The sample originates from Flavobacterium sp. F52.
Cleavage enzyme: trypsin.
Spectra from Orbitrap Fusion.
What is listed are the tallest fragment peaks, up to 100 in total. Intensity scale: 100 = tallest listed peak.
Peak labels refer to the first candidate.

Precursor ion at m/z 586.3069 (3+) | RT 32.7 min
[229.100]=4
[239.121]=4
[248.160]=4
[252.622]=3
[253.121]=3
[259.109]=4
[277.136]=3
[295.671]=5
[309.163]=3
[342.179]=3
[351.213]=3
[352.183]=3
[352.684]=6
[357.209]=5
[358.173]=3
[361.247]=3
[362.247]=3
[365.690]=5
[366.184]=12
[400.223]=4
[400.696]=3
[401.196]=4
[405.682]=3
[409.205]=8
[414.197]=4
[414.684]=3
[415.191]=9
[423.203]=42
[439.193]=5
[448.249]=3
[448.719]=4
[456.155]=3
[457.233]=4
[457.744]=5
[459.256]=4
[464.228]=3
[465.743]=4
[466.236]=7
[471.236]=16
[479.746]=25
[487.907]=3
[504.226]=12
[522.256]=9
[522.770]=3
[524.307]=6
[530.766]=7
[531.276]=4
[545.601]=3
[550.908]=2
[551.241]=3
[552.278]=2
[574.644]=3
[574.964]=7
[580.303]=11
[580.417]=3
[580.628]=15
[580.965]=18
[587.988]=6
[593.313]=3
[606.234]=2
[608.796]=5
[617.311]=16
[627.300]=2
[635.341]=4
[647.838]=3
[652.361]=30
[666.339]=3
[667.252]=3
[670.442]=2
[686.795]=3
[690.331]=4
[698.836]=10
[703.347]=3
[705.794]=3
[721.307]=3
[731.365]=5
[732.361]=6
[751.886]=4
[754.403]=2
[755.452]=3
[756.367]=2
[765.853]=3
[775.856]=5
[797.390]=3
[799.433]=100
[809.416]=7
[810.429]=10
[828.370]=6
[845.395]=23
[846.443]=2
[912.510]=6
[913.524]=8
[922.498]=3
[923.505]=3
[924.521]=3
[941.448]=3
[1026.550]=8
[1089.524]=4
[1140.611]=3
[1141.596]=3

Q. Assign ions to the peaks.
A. 248.160 (y2+), 361.247 (y3+), 524.307 (y4+), 652.361 (y5+), 799.433 (y6+), 400.223 (y6++), 912.510 (y7+), 1026.550 (y8+), 1140.611 (y9+), 810.429 (y13++), 504.226 (b4+), 252.622 (b4++), 617.311 (b5+), 309.163 (b5++), 731.365 (b6+), 366.184 (b6++), 845.395 (b7+), 423.203 (b7++), 479.746 (b8++), 698.836 (b11++), 635.341 (y5-NH3+), 448.249 (y7-NH3++), 828.370 (b7-NH3+), 414.197 (b7-H2O++), 414.684 (b7-NH3++), 941.448 (b8-NH3+), 471.236 (b8-NH3++), 608.796 (b10-NH3++), 690.331 (b11-NH3++), 797.390 (b13-NH3++), 580.303 (prec-H2O+++), 580.628 (prec-NH3+++), 342.179 (internal-LNN), 552.278 (internal-IFQY), 580.965 (prec-NH3+++ iso1)

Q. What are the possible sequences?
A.
1) HTHQLNNIFQYITK 0.99

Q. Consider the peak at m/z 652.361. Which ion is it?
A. Peak at m/z 652.361, assigned y5+: the last 5 residues (QYITK), charge 1+.